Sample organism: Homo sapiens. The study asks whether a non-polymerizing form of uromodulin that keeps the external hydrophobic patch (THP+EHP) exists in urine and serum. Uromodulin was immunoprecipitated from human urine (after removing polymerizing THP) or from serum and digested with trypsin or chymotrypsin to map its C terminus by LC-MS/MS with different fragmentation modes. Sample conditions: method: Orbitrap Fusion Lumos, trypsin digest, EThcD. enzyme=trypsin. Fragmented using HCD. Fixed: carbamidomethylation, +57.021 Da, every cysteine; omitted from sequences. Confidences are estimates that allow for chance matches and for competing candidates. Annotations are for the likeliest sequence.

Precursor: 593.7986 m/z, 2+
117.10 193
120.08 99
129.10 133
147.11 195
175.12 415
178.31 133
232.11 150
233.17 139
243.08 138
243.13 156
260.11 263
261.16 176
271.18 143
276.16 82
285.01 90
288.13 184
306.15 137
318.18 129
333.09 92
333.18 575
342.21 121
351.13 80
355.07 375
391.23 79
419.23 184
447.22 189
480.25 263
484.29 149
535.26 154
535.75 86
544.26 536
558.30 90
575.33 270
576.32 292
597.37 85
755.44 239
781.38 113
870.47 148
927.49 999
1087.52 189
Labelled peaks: 147.11 y1 +K | 484.29 y4 +SHI | 597.37 y5 +I | 755.44 y7 +GT | 870.47 y8 +N[Deamidated] | 927.49 y9 +G | 1087.52 y10 +C | 544.26 y10²⁺ | 260.11 b2 +VC | 129.10 y1-H2O | 535.26 y10-H2O²⁺ | 535.75 y10-NH3²⁺ | 232.11 a2 | 333.09 CGN[Deamidated] internal
Peptide matches: {"VCGN[Deamidated]GTISHIK": "confident"}
Modifications: deamidation on N4; Formula: C49H83N15O17S; Calculated mass: 1185.5812 Da; Error: +1.2 ppm; Matched intensity: 41%; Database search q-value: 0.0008; Organism: Homo sapiens